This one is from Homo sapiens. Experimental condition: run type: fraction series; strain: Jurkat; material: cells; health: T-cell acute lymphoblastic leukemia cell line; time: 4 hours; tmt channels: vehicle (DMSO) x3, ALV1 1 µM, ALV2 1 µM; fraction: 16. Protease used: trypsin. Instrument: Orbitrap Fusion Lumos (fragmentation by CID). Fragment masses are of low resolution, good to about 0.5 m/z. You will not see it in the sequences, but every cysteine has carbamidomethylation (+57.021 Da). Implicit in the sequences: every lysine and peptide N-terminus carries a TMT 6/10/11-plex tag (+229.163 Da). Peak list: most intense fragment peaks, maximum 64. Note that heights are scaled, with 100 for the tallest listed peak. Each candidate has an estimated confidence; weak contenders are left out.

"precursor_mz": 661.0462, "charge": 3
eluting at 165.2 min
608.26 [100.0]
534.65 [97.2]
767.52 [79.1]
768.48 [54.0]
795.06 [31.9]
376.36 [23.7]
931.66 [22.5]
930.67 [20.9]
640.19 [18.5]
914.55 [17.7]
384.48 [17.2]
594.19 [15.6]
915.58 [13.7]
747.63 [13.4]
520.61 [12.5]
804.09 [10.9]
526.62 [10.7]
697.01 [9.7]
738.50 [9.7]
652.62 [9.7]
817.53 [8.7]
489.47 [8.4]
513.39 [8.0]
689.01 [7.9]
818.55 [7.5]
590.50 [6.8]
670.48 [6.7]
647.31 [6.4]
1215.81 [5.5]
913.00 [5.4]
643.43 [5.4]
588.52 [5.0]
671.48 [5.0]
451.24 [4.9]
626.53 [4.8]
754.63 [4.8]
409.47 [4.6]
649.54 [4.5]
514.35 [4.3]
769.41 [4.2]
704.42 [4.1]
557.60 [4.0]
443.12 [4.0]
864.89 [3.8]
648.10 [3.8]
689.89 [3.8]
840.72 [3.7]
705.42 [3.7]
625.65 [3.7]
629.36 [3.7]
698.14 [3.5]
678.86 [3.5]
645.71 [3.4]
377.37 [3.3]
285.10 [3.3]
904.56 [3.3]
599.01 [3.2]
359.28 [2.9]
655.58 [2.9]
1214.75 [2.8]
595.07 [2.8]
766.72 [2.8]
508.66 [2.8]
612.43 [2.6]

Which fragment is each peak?
* 359.28 = y3
* 670.48 = y6
* 767.52 = y7
* 384.48 = y7(2+)
* 914.55 = y8
* 526.62 = y9(2+)
* 704.42 = b4
* 817.53 = b5
* 930.67 = b6
* 534.65 = b7(2+)
* 1214.75 = b8
* 608.26 = b8(2+)

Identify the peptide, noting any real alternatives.
QQAFLLHFPPTLPSR (0.99)

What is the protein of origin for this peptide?
Chromosome transmission fidelity protein 18 homolog (CHTF18, Q8WVB6), residues 503 to 517.